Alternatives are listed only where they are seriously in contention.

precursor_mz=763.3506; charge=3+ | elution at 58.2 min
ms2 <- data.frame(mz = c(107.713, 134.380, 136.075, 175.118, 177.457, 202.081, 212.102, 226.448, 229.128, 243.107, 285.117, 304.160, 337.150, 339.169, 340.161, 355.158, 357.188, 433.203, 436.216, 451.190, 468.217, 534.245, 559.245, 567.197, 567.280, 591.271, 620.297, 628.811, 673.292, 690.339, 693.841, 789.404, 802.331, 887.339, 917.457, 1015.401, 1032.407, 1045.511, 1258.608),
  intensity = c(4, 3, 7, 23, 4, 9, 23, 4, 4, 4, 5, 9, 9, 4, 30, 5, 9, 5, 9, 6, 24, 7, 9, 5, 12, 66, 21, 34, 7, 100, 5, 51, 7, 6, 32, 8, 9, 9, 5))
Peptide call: NSTQQNETEPNQQVVGTEER
Confidence: 0.99
Elemental formula: C90H146N30O40
Calculated monoisotopic mass: 2287.0313 Da
Precursor mass error: -0.6 ppm
Intensity explained: 83%
Source protein: E3 ubiquitin-protein ligase HUWE1 (HUWE1, Q7Z6Z7)
Position in protein: 742-761
Measured neutral mass: 2287.030 Da
Residues whose order the peaks leave open: N1-S2, T3-Q5, T8-E9, P10-N11
Peak annotations: 175.118 is y1 | 304.160 is y2 | 433.203 is y3 | 534.245 is y4 | 591.271 is y5 | 690.339 is y6 | 789.404 is y7 | 917.457 is y8 | 1045.511 is y9 | 628.811 is y11++ | 202.081 is b2 | 559.245 is b5 | 673.292 is b6 | 802.331 is b7 | 1032.407 is b9 | 620.297 is y11-NH3++ | 285.117 is b3-H2O | 1015.401 is b9-NH3 | 212.102 is internal-PN | 243.107 is internal-QN | 340.161 is internal-PNQ | 468.217 is internal-PNQQ

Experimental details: The sample analysed here came from Homo sapiens. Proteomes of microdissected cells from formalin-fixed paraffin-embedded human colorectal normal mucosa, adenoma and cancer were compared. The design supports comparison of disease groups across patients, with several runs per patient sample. Sample conditions: material: colorectal tissue, microdissected cells (FFPE); clinical group: cancer. Method used for fragmentation: HCD.